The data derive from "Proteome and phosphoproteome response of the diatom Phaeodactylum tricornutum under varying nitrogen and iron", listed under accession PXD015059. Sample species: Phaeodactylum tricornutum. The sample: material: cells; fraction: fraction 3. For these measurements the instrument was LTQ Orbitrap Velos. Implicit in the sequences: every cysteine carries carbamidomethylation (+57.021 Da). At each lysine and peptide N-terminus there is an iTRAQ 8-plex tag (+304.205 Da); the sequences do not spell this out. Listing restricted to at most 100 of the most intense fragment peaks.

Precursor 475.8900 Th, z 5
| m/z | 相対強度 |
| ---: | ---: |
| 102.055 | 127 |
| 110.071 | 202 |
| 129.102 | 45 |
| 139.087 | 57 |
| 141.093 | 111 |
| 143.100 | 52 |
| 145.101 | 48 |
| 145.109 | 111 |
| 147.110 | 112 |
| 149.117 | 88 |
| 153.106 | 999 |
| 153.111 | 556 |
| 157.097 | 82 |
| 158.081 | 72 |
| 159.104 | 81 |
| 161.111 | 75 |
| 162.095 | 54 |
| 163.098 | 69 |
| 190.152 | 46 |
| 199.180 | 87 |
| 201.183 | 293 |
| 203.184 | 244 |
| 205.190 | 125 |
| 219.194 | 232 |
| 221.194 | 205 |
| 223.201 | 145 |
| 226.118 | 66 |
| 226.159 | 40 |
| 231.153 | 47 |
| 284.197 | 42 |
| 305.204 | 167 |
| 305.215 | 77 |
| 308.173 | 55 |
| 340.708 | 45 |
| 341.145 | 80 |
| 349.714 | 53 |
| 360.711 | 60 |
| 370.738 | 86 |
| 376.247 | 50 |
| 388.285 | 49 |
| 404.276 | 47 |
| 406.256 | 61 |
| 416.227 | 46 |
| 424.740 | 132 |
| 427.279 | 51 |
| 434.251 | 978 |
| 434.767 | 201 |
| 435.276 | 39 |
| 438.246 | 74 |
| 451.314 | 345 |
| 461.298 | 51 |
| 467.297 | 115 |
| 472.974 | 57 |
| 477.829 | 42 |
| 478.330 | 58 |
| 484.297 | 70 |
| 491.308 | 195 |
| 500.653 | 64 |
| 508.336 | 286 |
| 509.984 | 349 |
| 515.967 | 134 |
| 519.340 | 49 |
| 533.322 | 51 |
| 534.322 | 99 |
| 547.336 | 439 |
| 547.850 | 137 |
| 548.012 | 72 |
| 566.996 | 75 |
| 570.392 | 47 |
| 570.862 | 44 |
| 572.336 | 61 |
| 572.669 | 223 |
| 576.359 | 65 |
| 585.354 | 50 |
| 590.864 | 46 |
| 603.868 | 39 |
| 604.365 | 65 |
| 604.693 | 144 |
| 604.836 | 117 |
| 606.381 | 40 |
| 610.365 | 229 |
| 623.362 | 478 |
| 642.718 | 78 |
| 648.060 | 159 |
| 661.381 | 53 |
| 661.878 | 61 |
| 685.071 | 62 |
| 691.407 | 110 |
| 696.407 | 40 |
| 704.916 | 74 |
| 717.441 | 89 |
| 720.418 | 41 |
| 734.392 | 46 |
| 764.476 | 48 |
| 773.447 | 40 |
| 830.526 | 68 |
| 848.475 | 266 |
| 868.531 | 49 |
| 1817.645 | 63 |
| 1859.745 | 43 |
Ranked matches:
1) ELLGIHKQPQDGK [99%]
Modified residues: only the fixed ones
Chemical formula: C85[13C]21H179N28[15N]3O29
Intensity explained: 45%
Precursor neutral mass: 2374.414 Da
Stretches of unproven order: P9-Q10
Fragment ions:
  451.314 y1
  226.159 y1(2+)
  508.336 y2
  623.362 y3
  848.475 y5
  424.740 y5(2+)
  704.916 y7(2+)
  773.447 y8(2+)
  515.967 y8(3+)
  572.669 y10(3+)
  610.365 y11(3+)
  648.060 y12(3+)
  434.251 b1
  547.336 b2
  717.441 b4
  830.526 b5
  484.297 b6(2+)
  467.297 b7(3+)
  764.476 b8(2+)
  509.984 b8(3+)
  491.308 y2-NH3
  734.392 y4-NH3
  416.227 y5-NH3(2+)
  696.407 y7-NH3(2+)
  406.256 a1
  519.340 a2
  226.118 int QP
  284.197 int LLG
  308.173 int GIH
  341.145 int PQD
  102.055 immonium E
  110.071 immonium H
  305.215 whole tag